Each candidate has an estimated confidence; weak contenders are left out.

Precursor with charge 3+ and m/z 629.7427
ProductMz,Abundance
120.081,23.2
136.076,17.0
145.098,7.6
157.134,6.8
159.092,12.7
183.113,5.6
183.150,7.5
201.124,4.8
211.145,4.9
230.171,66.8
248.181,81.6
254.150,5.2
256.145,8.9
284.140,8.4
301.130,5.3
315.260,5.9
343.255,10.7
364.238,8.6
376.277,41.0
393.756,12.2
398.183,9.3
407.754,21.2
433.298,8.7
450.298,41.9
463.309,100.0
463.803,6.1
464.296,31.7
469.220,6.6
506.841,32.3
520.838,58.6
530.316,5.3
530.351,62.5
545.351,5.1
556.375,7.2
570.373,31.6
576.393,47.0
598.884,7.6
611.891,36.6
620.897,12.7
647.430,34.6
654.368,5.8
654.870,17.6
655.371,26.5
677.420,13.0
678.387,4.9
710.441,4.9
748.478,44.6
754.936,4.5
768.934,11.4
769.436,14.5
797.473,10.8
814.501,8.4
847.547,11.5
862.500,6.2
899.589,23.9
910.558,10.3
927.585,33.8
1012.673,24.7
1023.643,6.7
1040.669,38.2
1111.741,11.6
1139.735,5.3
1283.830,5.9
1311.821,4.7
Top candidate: [+229.1629]-IRVESLLVTAISK[+229.1629], near certain, 99%
Elemental formula: C80[13C]8H157N19[15N]2O23; Calculated mass: 1886.1970 Da; Explained intensity: 60%; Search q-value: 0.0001; Protein: ATP-dependent RNA helicase DHX15 (Dhx15, O35286); Residues the ladder does not order: R2-E4
Fragment assignments: 183.11: int(SL-H2O), 201.12: int(SL), 230.17: tag ion, 315.26: a1, 343.26: b1, 364.24: b4++, 376.28: y1, 407.75: b5++, 463.31: y2, 464.30: b6++, 520.84: b7++, 570.37: b8++, 576.39: y3, 611.89: b9-H2O++, 620.90: b9++, 647.43: y4, 710.44: b4-NH3, 748.48: y5, 797.47: b5-NH3, 814.50: b5, 847.55: y6, 899.59: a6, 910.56: b6-NH3, 927.59: b6, 1012.67: a7, 1023.64: b7-NH3, 1040.67: b7, 1111.74: a8, 1139.74: b8, 1283.83: a10, 1311.82: b10

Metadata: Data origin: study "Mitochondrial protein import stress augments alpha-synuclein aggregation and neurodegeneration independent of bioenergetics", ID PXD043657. The material is from Mus musculus. Experimental condition: material: spinal cord, Triton X-100 insoluble fraction; extract: 0.5% Triton X-100 insoluble fraction. Protease used: trypsin. The data come from Orbitrap Fusion Lumos.